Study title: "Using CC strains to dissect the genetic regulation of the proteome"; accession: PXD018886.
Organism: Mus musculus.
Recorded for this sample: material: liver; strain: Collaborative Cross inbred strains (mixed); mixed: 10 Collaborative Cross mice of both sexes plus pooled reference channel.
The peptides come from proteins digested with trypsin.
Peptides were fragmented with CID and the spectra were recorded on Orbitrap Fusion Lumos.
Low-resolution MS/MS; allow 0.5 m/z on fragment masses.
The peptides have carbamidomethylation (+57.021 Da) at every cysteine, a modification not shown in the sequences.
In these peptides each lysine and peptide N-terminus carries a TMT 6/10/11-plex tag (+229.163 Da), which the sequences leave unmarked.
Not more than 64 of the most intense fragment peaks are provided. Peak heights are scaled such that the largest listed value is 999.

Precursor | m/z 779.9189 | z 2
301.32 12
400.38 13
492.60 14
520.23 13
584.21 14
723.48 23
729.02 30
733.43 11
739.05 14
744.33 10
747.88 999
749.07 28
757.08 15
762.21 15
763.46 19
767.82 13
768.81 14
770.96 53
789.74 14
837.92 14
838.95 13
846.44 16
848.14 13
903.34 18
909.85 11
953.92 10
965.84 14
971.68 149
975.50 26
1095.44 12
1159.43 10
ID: AVFWIEYVM(ox)R
Match confidence: good, 90%
Not ruled out: none found
PTMs: oxidation on M9; Chemical formula: C72[13C]4H112N15[15N]O17S; Theoretical neutral mass: 1557.8217 Da; Precursor error: +1.0 ppm; Bonds covered: 2 of 9; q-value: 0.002; Neutral mass: 1557.823 Da
Annotated peaks: 770.96 precursor-H2O 2+ | 975.50 b6 | 846.44 b5 | 584.21 y4